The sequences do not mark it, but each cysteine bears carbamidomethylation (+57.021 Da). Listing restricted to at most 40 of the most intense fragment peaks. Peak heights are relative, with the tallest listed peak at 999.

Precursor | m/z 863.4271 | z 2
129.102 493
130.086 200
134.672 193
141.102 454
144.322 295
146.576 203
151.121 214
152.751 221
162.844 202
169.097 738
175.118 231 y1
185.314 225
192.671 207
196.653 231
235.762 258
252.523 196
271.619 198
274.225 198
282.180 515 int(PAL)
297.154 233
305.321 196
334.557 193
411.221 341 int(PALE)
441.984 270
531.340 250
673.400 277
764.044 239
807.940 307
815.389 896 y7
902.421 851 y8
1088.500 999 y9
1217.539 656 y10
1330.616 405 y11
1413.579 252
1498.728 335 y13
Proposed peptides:
#1 AGVPALEWSPLEDEGR - 90%
Formula: C76H116N20O26
Monoisotopic mass: 1724.8370 Da
Cleavages seen: 7 of 15
Source protein: TBC1 domain family member 15 (TBC1D17, A0A671XIJ7)
Residues: 58-73

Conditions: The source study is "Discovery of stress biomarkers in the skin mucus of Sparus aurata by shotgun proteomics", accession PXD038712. Species: Sparus aurata. Sample details: material: skin mucus; treatment: hypoxia. For digestion, trypsin was used. The instrument used was Q Exactive.